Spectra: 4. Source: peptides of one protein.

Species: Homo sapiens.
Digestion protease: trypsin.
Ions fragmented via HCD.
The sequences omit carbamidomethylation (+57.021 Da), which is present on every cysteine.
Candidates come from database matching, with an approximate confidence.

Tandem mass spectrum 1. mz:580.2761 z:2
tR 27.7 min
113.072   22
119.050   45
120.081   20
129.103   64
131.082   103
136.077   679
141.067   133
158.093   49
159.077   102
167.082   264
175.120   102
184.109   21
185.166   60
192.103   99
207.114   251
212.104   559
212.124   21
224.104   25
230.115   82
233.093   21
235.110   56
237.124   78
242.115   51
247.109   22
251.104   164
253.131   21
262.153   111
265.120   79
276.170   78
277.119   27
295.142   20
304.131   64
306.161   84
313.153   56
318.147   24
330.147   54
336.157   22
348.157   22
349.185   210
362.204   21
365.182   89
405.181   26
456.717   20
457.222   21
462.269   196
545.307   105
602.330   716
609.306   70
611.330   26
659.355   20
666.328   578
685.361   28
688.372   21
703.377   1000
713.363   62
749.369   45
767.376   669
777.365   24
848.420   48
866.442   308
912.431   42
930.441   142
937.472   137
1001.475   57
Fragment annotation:
175.120,y1 +R
262.153,y2 +S
349.185,y3 +S
462.269,y4 +L
609.306,y5 +M[Oxidation]
666.328,y6 +G
767.376,y7 +T
930.441,y8 +Y
1001.475,y9 +A
159.077,b2 +AS
230.115,b3 +A
158.093,y1-NH3
545.307,y5-CH4SO
602.330,y6-CH4SO
703.377,y7-CH4SO
749.369,y7-H2O
866.442,y8-CH4SO
912.431,y8-H2O
456.717,y8-H2O(2+)
141.067,b2-H2O
212.104,b3-H2O
131.082,a2
207.114,internal AY-CO
235.110,internal AY
237.124,internal YT-CO
247.109,internal YT-H2O
265.120,internal YT
318.147,internal AYT-H2O
336.157,internal AYT
405.181,internal GM[Oxidation]LS
136.077,immonium Y
457.222,y8-H2O(2+)+i
Ranked matches:
#1 ASAYTGM[Oxidation]LSSR - 0.99

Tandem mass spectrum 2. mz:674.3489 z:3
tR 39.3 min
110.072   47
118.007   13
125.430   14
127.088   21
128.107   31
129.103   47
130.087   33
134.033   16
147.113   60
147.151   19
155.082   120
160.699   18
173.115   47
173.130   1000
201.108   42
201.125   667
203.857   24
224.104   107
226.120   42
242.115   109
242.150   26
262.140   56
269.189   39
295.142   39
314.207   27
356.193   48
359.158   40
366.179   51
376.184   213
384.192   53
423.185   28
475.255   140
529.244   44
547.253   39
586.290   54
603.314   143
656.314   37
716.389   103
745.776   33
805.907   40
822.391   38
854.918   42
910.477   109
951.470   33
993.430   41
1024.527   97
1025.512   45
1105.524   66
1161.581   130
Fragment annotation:
147.113,y1 +K
262.140,y2 +D
376.184,y3 +N
475.255,y4 +V
603.314,y5 +Q
716.389,y6 +I
910.477,y8 +GH
1024.527,y9 +N
1161.581,y10 +H
201.125,b2 +SI
314.207,b3 +I
129.103,y1-H2O
130.087,y1-NH3
359.158,y3-NH3
586.290,y5-NH3
173.130,a2
127.088,internal PG-CO
155.082,internal PG
224.104,internal PGS-H2O
242.115,internal PGS
242.150,internal IQ
384.192,internal PGSAA
547.253,internal PGSAAY
110.072,immonium H
Ranked matches:
#1 SIIPGSAAYHNGHIQVNDK - 0.99

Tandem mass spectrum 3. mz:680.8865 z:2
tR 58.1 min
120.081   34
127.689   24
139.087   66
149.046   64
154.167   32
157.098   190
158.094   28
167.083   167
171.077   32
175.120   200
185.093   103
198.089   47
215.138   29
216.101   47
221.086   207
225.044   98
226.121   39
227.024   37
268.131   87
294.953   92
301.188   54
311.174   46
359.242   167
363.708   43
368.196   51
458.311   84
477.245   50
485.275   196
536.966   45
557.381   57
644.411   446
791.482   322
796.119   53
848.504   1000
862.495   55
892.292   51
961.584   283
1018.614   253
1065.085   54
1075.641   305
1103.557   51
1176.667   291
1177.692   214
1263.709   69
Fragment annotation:
175.120,y1 +R
359.242,y3 +AL
458.311,y4 +V
557.381,y5 +V
644.411,y6 +S
791.482,y7 +F
848.504,y8 +G
961.584,y9 +L
1018.614,y10 +G
1075.641,y11 +G
1176.667,y12 +T
1263.709,y13 +S
185.093,b2 +PS
158.094,y1-NH3
167.083,b2-H2O
268.131,b3-H2O
157.098,a2
198.089,internal TGG-H2O
216.101,internal TGG
120.081,immonium F
Ranked matches:
#1 PSTGGLGFSVVALR - 0.99

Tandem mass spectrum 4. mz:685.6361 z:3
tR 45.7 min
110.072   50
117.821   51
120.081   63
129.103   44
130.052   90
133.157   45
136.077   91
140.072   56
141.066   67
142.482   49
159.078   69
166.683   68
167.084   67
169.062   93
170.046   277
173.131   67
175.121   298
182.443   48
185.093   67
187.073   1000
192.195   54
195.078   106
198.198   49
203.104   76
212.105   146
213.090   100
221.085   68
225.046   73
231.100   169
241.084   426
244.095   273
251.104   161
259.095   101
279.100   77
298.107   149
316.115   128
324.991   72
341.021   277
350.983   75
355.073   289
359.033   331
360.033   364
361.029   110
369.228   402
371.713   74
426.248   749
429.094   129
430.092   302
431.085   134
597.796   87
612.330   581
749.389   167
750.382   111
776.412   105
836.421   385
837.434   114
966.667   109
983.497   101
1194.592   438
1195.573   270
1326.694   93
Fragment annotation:
175.121,y1 +R
369.228,y3 +PP
426.248,y4 +G
612.330,y5 +W
749.389,y6 +H
836.421,y7 +S
983.497,y8 +F
1194.592,y10 +PN
597.796,y10(2+)
259.095,b2 +EE
316.115,b3 +G
241.084,b2-H2O
298.107,b3-H2O
231.100,a2
159.078,internal EG-CO
169.062,internal EG-H2O
187.073,internal EG
212.105,internal PN
244.095,internal GEG
110.072,immonium H
120.081,immonium F
Ranked matches:
#1 EEGEGEETPNFSHWGPPR - 0.99

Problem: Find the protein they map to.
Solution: InaD-like protein (PATJ, Q8NI35).